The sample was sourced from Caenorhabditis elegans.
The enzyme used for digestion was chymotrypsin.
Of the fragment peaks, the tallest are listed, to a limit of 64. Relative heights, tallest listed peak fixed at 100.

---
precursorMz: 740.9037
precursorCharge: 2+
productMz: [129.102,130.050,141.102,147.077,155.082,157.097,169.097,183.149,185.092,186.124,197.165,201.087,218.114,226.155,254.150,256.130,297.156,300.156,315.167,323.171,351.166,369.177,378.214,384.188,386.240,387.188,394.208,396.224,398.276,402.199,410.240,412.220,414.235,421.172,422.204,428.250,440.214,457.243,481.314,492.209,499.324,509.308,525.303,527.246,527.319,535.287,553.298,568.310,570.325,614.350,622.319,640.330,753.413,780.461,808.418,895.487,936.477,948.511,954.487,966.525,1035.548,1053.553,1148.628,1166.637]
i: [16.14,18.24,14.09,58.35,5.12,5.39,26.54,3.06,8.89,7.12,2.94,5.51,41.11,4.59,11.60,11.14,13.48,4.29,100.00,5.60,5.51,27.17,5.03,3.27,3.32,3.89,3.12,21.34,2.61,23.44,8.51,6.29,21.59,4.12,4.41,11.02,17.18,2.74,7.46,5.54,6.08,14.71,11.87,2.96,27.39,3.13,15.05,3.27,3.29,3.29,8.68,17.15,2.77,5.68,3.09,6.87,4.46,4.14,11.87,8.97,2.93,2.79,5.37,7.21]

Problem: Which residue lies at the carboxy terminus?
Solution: Glutamine, Q.

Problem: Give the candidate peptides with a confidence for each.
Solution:
1) EGKVLPGVDALSPAQ, probability 0.99

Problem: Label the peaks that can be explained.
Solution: 315.167 (b3); 147.077 (y1); 218.114 (y2); 527.319 (b5); 369.177 (internal PGVD); 169.097 (internal PA); 402.199 (y4); 414.235 (b4); 396.224 (b4-H2O); 130.050 (y1-NH3); 440.214 (internal PGVDA); 129.102 (internal GV-CO); 553.298 (internal PGVDAL); 509.308 (b5-H2O); 141.102 (internal PA-CO); 297.156 (b3-H2O); 954.487 (y10); 254.150 (internal PGV); 256.130 (internal SPA); 966.525 (b10); 185.092 (internal SP); 1166.637 (b12); 186.124 (internal GK); 895.487 (b9); 499.324 (a5); 780.461 (b8); 201.087 (y2-NH3); 157.097 (internal GV); 1148.628 (b12-H2O); 155.082 (internal PG); 936.477 (y10-H2O); 300.156 (internal DAL); 948.511 (b10-H2O); 387.188 (internal DALS); 386.240 (a4); 384.188 (y4-H2O); 568.310 (y6-H2O); 398.276 (internal GKVL)

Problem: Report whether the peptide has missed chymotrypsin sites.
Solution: Number missed: 1, directly after L11.

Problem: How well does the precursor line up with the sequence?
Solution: The calculated m/z is 740.9039, so the error is -0.3 ppm.